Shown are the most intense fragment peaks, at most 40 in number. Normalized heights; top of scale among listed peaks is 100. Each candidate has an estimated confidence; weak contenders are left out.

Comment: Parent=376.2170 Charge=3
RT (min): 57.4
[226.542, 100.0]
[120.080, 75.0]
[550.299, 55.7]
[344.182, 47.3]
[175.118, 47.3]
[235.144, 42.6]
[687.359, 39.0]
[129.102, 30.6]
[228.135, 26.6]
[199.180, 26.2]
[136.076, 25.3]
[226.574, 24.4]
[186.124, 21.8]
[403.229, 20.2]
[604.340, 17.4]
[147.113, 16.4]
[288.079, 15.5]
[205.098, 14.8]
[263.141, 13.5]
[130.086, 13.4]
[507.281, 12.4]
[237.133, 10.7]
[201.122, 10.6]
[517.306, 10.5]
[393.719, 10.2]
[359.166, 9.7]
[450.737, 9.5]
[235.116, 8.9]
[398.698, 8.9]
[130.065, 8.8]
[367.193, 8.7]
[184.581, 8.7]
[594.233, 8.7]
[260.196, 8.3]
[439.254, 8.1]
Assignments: 120.080 Imm-F; 175.118 y(1); 199.180 a(2); 228.135 internal LN; 237.133 internal VH; 344.182 y(5) 2+; 393.719 y(6) 2+; 403.229 y(3); 450.737 y(7) 2+; 507.281 y(8) 2+; 550.299 y(4); 687.359 y(5)
Likeliest peptide: LLNVHFIDR
Probability: 0.99
Elemental formula: C52H83N15O13
Explained intensity: 47%
Bonds covered: 7 of 8
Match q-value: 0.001
Protein: Glycosyl transferase family 1 domain-containing protein (CBS1_08505, A0ABX5QTI8)
Residues: 245-253
Protein's organism: Fervidobacterium changbaicum
Observed mass: 1125.629 Da

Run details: The analysed material came from Fervidobacterium changbaicum. Conditions of this sample: strain: CBS-1; genome: CP026721. Peptides were produced with trypsin as the protease. Analysis was carried out on Orbitrap Exploris 480.